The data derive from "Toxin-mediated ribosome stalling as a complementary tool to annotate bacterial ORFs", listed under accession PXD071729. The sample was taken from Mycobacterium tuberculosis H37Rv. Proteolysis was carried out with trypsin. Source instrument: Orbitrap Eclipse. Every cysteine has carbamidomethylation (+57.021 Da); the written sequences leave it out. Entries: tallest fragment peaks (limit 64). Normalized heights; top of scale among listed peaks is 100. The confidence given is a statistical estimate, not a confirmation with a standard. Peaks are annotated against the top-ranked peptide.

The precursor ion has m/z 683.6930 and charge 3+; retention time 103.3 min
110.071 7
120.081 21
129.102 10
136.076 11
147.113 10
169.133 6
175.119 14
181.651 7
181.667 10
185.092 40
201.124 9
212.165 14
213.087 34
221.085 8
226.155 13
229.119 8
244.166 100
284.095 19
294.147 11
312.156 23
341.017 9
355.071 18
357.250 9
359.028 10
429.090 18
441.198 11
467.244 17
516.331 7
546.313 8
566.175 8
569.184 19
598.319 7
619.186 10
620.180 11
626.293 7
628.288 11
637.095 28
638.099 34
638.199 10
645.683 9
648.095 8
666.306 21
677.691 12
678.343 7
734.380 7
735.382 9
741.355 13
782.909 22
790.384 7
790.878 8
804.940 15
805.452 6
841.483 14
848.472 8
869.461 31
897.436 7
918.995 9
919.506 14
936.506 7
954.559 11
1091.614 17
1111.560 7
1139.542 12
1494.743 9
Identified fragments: y1 +K at 147.113, y2 +P at 244.166, y3 +I at 357.250, y8 at 841.483, y9 +I at 954.559, y10 +H at 1091.614, y10^2 at 546.313, y14^2 at 804.940, y15^2 +E at 869.461, y16^2 +V at 918.995, b2 +DP at 213.087, b3 +V at 312.156, b4 +E at 441.198, b14^2 at 790.384, y1-18 at 129.102, y2-18 at 226.155, b3-18 at 294.147, a2 at 185.092, parent-18^3 at 677.691, VE-28 internal at 201.124, VE internal at 229.119, Imm-H at 110.071, b14^2 13C at 790.878
First choice: DPVEW[Trp->Kynurenin]DIVHIDGAQLIPK [0.85]
Formula: C93H145N23O29
Explained intensity: 46%
Cleavages seen: 10 of 17
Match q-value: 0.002
Precursor neutral mass: 2048.057 Da
Stretches of unproven order: D1-P2, W5-V8, D11-Q14